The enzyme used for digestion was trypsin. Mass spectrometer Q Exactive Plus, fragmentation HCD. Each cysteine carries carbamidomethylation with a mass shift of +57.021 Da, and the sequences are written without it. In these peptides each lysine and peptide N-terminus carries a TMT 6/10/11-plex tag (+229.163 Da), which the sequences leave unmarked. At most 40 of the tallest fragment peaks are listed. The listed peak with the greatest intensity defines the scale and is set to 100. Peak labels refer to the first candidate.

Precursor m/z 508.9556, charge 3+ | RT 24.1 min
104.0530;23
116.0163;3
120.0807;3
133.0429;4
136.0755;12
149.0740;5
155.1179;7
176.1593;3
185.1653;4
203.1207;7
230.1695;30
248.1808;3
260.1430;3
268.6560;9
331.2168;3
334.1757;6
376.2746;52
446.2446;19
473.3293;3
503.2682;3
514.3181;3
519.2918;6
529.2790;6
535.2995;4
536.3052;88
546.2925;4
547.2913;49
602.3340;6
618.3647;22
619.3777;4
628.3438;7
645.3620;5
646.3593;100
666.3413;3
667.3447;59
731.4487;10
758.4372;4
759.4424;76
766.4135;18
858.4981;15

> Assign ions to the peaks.
376.2746 [y1], 536.3052 [y2], 268.6560 [y2++], 667.3447 [y3], 334.1757 [y3++], 766.4135 [y4], 331.2168 [b1], 446.2446 [b2], 547.2913 [b3], 646.3593 [b4], 759.4424 [b5], 260.1430 [y2-NH3++], 529.2790 [b3-H2O], 628.3438 [b4-H2O], 519.2918 [a3], 618.3647 [a4], 731.4487 [a5], 104.0530 [immonium M], 133.0429 [immonium C(cam)], 230.1695 [tag ion]

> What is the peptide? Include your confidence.
1) TDTVLVMCK	99%